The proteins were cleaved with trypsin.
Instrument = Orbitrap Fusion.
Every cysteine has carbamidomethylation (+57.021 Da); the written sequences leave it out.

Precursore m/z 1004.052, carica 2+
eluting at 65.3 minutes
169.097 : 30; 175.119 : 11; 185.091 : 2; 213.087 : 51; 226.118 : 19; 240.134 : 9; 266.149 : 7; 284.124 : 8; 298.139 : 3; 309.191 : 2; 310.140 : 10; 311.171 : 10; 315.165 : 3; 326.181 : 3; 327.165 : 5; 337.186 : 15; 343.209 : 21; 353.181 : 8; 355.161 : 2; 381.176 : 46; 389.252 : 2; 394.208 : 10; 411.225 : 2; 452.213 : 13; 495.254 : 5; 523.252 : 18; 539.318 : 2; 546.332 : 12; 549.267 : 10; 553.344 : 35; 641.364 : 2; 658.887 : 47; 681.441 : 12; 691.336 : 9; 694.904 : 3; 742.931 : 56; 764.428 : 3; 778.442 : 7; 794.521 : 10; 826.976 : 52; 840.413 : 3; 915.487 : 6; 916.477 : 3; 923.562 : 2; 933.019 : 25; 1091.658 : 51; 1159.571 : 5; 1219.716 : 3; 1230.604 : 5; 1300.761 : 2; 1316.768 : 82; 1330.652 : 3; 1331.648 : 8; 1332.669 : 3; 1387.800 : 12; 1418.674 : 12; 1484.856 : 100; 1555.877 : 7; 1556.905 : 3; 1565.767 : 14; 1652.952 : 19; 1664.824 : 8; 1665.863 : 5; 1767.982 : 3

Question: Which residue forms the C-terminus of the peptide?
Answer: Arginine, R.

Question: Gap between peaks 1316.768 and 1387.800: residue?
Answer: The observed gap, 71.032, agrees with the residue mass of alanine (A), 71.037.

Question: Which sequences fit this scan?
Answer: AAPDPAPAPQPAEIKPIPAR [confident, 99%]

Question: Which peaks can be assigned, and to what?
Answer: {"1484.856": "y14", "1316.768": "y12", "742.931": "y14^2", "826.976": "y16^2", "213.087": "PD internal", "1091.658": "y10", "658.887": "y12^2", "381.176": "APDP internal", "553.344": "y5", "169.097": "AP internal", "933.019": "y18^2", "343.209": "y3", "1652.952": "y16", "226.118": "PQ internal", "523.252": "b6", "337.186": "PAPA internal", "452.213": "b5", "681.441": "y6", "546.332": "y10^2", "1387.800": "y13", "175.119": "y1", "794.521": "y7", "310.140": "PDP internal", "394.208": "PAPQ internal", "549.267": "PDPAPA internal", "691.336": "b8", "240.134": "b3", "284.124": "APD internal", "1555.877": "y15", "266.149": "PAP internal", "778.442": "y15^2", "327.165": "a4", "495.254": "a6", "326.181": "y3-17", "1767.982": "y17", "298.139": "PAE internal", "1219.716": "y11", "185.091": "PD-28 internal", "355.161": "b4", "539.318": "PAEIK internal", "923.562": "y8", "411.225": "PAEI internal"}
Probably mixed in: KSQVFSTAEDNQNAVTIR, 2+, precursor 1004.51. Ions: y3 389.252, y10 1159.571, y11 1230.604, y12 1331.648, y15 1664.824